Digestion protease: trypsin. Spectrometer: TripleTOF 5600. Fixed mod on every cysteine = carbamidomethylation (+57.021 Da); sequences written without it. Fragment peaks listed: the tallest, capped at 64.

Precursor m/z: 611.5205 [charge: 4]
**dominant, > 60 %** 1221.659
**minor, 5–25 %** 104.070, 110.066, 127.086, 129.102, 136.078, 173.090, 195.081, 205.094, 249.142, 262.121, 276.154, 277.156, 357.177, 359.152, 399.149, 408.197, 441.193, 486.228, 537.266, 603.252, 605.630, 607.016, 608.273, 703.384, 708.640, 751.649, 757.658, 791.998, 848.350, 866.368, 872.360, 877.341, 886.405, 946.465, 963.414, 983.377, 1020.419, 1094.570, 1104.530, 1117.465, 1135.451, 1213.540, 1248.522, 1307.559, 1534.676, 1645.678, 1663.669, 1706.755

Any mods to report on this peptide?
No, none.

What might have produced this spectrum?
1. ATFGCHETYKLDGPEEAECTK (99%)

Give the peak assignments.
129.102 y1-H2O, 136.078 imm. Y, 173.090 b2, 399.149 int DGPE, 408.197 y3, 607.016 precursor-H2O++++, 608.273 y5, 708.640 y18+++, 757.658 y19+++, 848.350 y7-H2O, 866.368 y7, 963.414 y8, 1020.419 y9, 1117.465 y10-H2O, 1135.451 y10, 1248.522 y11, 1706.755 b15